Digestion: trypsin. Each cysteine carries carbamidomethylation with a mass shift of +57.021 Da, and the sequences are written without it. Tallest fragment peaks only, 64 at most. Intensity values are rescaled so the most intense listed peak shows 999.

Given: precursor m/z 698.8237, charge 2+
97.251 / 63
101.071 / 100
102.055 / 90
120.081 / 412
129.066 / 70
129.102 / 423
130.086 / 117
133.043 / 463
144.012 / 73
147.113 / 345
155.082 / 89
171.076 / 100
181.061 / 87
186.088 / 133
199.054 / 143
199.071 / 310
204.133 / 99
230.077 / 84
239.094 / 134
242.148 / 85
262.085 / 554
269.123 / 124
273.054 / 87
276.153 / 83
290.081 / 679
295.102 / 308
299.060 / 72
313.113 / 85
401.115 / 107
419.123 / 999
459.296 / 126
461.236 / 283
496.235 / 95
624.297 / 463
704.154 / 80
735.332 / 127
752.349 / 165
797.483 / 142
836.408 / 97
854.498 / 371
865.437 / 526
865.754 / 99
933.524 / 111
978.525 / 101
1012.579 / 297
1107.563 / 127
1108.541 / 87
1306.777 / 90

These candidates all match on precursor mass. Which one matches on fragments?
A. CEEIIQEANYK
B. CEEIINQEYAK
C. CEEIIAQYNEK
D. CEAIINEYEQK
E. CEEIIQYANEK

The answer is CEEIIQYANEK, option E.

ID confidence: secure
Fragment annotation: 101.07 is imm(Q), 102.06 is imm(E), 129.10 is y1-H2O+, 130.09 is y1-NH3+, 133.04 is a1+, 147.11 is y1+, 186.09 is int. AN, 242.15 is int. IQ, 262.09 is a2+, 276.15 is y2+, 290.08 is b2+, 401.12 is b3-H2O+, 419.12 is b3+, 461.24 is y4+, 624.30 is y5+, 735.33 is y6-NH3+, 752.35 is y6+, 865.44 is y7+, 978.53 is y8+, 1107.56 is y9+